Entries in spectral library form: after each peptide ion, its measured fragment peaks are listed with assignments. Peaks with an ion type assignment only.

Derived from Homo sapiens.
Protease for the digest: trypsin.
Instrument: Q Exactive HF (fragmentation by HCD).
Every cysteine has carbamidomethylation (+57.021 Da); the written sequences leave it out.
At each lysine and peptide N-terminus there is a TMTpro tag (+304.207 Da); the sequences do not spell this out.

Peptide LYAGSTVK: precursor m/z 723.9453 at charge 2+
136.076 95 imm Y
305.215 53 cleaved tag
390.304 42 a1
418.299 100 b1
451.320 92 y1
550.389 24 y2
581.363 54 b2
651.438 22 y3
652.398 33 b3
709.422 15 b4
738.470 14 y4
795.495 38 y5
866.535 31 y6
897.502 22 b6
978.557 15 b7-H2O
996.572 18 b7
1029.601 36 y7
Estimated confidence: 0.99

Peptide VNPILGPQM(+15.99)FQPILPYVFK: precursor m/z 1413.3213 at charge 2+
183.149 6 PI-CO internal
211.144 6 PI internal
226.118 6 PQ internal
261.123 7 PY internal
305.213 11 cleaved tag
360.192 6 PYV internal
376.288 23 a1
404.282 51 b1
451.320 42 y1
490.329 7 a2
518.327 88 b2
598.389 44 y2
615.381 20 b3
697.457 25 y3
700.468 33 a4
728.464 83 b4
813.556 10 a5
841.548 62 b5
898.571 29 b6
957.575 100 y5
1070.657 19 y6
1280.790 28 y8
Estimated confidence: 0.99

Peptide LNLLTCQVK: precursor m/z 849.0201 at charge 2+
305.214 53 cleaved tag
390.304 25 a1
418.298 58 b1
451.320 100 y1
532.342 46 b2
550.389 24 y2
617.431 19 a3
645.426 48 b3
678.446 11 y3
758.510 39 b4
838.479 18 y4
859.556 17 b5
939.530 18 y5
1052.612 11 y6
1053.615 14 y6 isotope
1147.642 8 b7
1246.714 8 b8
Estimated confidence: 0.99

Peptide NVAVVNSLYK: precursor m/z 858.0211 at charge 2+
305.215 100 cleaved tag
419.258 56 b1
451.319 78 y1
518.326 34 b2
589.364 68 b3
614.385 38 y2
688.431 59 b4
787.502 35 b5
849.510 82 precursor-NH3 2+
928.544 33 y5
1027.613 28 y6
Estimated confidence: 0.99